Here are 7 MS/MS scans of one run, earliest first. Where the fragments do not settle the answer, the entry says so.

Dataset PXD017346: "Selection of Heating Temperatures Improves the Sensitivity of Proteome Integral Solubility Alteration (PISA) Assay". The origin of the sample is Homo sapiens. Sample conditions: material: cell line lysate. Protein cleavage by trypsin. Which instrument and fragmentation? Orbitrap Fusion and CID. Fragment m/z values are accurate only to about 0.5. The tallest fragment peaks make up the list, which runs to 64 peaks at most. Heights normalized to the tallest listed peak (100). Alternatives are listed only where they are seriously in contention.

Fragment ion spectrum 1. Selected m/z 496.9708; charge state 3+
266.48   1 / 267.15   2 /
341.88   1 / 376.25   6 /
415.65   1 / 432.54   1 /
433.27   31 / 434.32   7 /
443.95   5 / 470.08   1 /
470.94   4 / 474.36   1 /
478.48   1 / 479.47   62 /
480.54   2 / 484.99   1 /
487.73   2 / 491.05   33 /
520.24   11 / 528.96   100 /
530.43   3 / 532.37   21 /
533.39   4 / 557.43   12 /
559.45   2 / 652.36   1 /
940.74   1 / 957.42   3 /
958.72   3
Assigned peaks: [(267.15, "y(3)^2+"), (376.25, "y(1)"), (433.27, "y(2)"), (434.32, "y(2) isotope"), (443.95, "b(7)^2+"), (479.47, "b(8)^2+"), (491.05, "precursor-18^3+"), (520.24, "b(9)-18^2+ or b(9)-17^2+"), (528.96, "b(9)^2+"), (532.37, "y(3)"), (533.39, "y(3) isotope"), (557.43, "b(10)^2+"), (957.42, "b(8)")]
Leading candidate: [+229.1629]-MVVVGNGAVGK[+229.1629]
Probability correct: 0.85
Runners-up: [+229.1629]-MLALGNQVGK[+229.1629], 0.05
Molecular formula: C60[13C]8H119N15[15N]2O17S | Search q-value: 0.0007 | Species: Homo sapiens | Order not fixed by the main ion series: M1-G7

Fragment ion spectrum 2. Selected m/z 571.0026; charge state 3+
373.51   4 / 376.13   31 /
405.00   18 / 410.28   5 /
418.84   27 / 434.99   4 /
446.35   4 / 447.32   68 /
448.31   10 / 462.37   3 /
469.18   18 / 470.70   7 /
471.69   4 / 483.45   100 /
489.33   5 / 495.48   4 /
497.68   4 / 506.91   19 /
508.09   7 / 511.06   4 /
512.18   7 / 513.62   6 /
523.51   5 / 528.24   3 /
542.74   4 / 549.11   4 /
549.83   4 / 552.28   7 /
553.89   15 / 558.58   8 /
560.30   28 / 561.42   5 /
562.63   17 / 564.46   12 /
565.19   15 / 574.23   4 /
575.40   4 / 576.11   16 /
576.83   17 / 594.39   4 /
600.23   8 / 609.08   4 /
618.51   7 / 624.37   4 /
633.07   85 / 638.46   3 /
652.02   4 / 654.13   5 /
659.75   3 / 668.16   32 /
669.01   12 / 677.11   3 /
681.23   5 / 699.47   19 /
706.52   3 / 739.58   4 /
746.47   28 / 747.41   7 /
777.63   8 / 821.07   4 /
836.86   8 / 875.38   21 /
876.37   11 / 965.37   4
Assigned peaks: [(376.13, "y(1)"), (418.84, "b(5)^2+"), (447.32, "y(2)"), (448.31, "y(2) isotope"), (483.45, "b(6)^2+"), (506.91, "y(6)^2+"), (560.30, "y(3)"), (561.42, "y(3) isotope"), (565.19, "precursor-18^3+"), (576.11, "b(7)^2+"), (600.23, "b(3)"), (633.07, "b(8)^2+"), (668.16, "b(9)^2+"), (699.47, "b(4)"), (746.47, "y(4)"), (747.41, "y(4) isotope"), (875.38, "y(5)"), (876.37, "y(5) isotope"), (965.37, "b(6)")]
Leading candidate: [+229.1629]-LEQVHEWLAK[+229.1629]
Probability correct: 0.99
Molecular formula: C74[13C]8H129N17[15N]2O20 | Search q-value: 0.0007 | Species: Homo sapiens | Order not fixed by the main ion series: L1-Q3

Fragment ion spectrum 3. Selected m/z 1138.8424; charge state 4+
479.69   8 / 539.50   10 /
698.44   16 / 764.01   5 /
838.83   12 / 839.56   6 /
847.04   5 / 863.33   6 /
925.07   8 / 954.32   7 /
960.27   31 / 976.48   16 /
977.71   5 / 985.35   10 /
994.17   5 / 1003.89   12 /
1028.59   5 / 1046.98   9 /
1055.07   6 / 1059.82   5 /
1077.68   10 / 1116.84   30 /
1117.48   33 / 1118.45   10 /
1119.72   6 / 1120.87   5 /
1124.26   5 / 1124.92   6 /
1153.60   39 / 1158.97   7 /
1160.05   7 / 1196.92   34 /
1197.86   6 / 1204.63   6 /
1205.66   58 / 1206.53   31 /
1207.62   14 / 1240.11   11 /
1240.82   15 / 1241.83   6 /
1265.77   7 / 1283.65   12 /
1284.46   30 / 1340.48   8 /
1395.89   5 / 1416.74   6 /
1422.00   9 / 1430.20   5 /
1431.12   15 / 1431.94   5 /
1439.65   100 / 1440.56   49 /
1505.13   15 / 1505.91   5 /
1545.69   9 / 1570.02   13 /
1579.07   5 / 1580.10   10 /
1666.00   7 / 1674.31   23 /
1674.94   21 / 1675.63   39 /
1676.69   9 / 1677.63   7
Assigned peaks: [(539.50, "b(9)^2+"), (698.44, "y(11)^2+"), (847.04, "y(14)^2+"), (863.33, "b(7)"), (925.07, "y(15)^2+"), (960.27, "y(25)^3+"), (976.48, "b(8)"), (1003.89, "y(26)^3+"), (1077.68, "b(9)"), (1116.84, "y(29)^3+"), (1153.60, "y(19)^2+"), (1196.92, "y(20)^2+"), (1205.66, "b(10)"), (1206.53, "b(10) isotope"), (1240.11, "y(21)^2+"), (1283.65, "y(22)^2+"), (1340.48, "y(23)^2+"), (1395.89, "y(11)"), (1431.12, "b(25)^2+"), (1439.65, "y(25)^2+"), (1505.13, "y(26)^2+"), (1674.31, "y(29)^2+"), (1675.63, "b(14)"), (1676.69, "b(14) isotope")]
Leading candidate: [+229.1629]-SSSPTSSLTQPIEMPTLSSSPTEERPTVGPGQQDNPLLK[+229.1629]
Probability correct: 0.90
Molecular formula: C189[13C]8H325N49[15N]2O69S | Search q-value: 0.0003 | Species: Homo sapiens | Order not fixed by the main ion series: S1-S7, P11-E13, P15-T16, P21-E24, P26-V28, G29-K39

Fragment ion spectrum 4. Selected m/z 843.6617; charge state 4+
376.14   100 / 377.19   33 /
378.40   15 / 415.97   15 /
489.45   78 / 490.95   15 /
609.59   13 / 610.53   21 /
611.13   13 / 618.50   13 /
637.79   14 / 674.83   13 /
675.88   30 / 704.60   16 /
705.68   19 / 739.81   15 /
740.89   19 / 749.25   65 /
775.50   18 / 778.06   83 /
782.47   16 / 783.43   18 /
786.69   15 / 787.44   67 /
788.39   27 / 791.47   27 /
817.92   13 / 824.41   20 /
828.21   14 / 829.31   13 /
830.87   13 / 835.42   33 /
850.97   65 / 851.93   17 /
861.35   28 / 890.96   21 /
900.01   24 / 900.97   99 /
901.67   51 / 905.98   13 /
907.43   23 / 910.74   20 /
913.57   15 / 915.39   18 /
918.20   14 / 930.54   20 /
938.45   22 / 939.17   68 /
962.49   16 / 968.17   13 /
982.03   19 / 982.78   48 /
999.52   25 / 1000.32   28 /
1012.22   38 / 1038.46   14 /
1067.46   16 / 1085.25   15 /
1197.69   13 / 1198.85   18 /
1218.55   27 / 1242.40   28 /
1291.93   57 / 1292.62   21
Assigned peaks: [(376.14, "y(1)"), (377.19, "y(1) isotope"), (489.45, "y(2)"), (791.47, "y(5)"), (850.97, "b(13)^2+"), (938.45, "y(14)^2+"), (982.03, "b(15)^2+"), (1012.22, "y(15)^2+"), (1218.55, "b(9)"), (1292.62, "y(20)^2+")]
Leading candidate: [+229.1629]-LMANEEDADMFGFVYQDEFVSSQLK[+229.1629]
Probability correct: 0.90
Molecular formula: C145[13C]8H229N31[15N]2O48S2 | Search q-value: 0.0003 | Species: Homo sapiens | Order not fixed by the main ion series: L1-E5, E6-D9, G12-F13, V14-Y15, Q16-V20, S21-Q23

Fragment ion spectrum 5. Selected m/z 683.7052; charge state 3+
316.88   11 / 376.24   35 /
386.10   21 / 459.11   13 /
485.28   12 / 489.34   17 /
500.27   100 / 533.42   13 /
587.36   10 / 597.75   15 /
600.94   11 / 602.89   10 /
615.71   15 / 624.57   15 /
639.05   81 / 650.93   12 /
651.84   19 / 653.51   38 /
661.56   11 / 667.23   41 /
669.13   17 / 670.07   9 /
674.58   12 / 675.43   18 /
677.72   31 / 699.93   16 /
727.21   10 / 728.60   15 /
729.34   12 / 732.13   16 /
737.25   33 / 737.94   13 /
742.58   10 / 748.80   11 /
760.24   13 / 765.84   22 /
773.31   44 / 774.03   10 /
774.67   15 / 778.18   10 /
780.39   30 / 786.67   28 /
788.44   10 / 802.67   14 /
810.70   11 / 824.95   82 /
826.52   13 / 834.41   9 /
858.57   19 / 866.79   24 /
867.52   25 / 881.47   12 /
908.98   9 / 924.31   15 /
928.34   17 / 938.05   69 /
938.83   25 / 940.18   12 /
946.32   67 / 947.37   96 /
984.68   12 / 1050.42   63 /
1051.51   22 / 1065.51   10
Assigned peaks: [(533.42, "y(8)^2+"), (587.36, "b(3)"), (597.75, "b(8)^2+"), (639.05, "y(10)^2+"), (677.72, "precursor-18^3+"), (732.13, "y(11)^2+"), (773.31, "b(4)"), (788.44, "y(12)^2+"), (824.95, "b(11)^2+"), (881.47, "b(12)^2+"), (938.05, "b(13)^2+"), (984.68, "b(6)"), (1065.51, "y(8)")]
Leading candidate: [+229.1629]-EDLWPNPLQYYLLR
Probability correct: 0.90
Molecular formula: C95[13C]4H146N21[15N]O25 | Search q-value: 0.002 | Species: Homo sapiens | Order not fixed by the main ion series: E1-D2, P5-N6, P7-L8, Q9-Y11

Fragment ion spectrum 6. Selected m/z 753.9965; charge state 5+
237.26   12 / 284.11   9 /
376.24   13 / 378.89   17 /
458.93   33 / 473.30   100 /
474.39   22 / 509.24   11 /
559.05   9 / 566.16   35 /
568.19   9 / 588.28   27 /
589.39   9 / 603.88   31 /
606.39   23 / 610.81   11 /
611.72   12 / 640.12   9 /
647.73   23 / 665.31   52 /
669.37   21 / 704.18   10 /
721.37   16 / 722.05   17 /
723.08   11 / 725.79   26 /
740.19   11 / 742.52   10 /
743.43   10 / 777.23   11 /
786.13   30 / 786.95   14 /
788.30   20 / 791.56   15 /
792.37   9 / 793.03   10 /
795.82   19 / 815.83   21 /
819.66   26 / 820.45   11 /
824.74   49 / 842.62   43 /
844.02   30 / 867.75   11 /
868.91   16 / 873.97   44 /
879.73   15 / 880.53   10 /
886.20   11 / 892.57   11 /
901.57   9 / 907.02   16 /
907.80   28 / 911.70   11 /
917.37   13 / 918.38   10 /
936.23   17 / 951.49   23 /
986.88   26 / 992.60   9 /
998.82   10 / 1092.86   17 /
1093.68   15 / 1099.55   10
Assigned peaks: [(237.26, "y(2)^2+"), (376.24, "y(1)"), (378.89, "y(5)^2+"), (458.93, "y(6)^2+"), (473.30, "y(2)"), (474.39, "y(2) isotope"), (566.16, "y(8)^2+"), (588.28, "y(3)"), (589.39, "y(3) isotope"), (786.13, "b(12)^2+"), (788.30, "b(5)"), (842.62, "b(13)^2+"), (901.57, "b(6)"), (1092.86, "b(18)^2+"), (1099.55, "b(8)-17")]
Leading candidate: [+229.1629]-ITDNDIQSLVLEIEGTNVSTTYITC[+57.0215]PADPK[+229.1629]
Probability correct: 0.90
Molecular formula: C158[13C]8H271N37[15N]2O57S | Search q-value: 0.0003 | Species: Homo sapiens | Order not fixed by the main ion series: I1-D5, Q7-E12, E14-V18, S19-Y22, I23-T24, P26-A27

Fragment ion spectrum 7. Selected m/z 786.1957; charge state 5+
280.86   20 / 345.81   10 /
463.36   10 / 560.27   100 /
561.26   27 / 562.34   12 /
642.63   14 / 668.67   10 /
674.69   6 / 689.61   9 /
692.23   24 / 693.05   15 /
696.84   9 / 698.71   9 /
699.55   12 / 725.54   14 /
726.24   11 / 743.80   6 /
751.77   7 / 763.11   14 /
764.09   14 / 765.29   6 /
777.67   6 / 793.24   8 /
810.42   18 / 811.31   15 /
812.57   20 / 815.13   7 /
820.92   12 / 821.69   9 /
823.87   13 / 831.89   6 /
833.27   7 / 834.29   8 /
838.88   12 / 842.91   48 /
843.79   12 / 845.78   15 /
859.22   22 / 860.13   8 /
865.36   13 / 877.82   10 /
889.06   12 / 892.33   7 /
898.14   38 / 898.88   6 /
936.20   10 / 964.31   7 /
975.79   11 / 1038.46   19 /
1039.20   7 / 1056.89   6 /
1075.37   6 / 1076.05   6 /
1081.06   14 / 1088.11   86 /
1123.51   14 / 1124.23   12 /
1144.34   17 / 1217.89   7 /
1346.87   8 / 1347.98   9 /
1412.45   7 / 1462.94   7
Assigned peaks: [(280.86, "y(3)^2+"), (463.36, "y(2)"), (560.27, "y(3)"), (561.26, "y(3) isotope"), (642.63, "b(9)^2+"), (689.61, "y(4)"), (696.84, "y(11)^2+"), (820.92, "y(13)^2+"), (823.87, "b(12)^2+"), (1038.46, "b(16)^2+"), (1144.34, "b(18)^2+"), (1217.89, "b(19)^2+")]
Leading candidate: [+229.1629]-QENHFVEGLLYSLDEAVIM[+15.9949]TGVMTDEAEPSK[+229.1629]
Probability correct: 0.65
Runners-up: [+229.1629]-QENHFVEGLLYSLDEAVIMTGVM[+15.9949]TDEAEPSK[+229.1629], 0.25
Species: Homo sapiens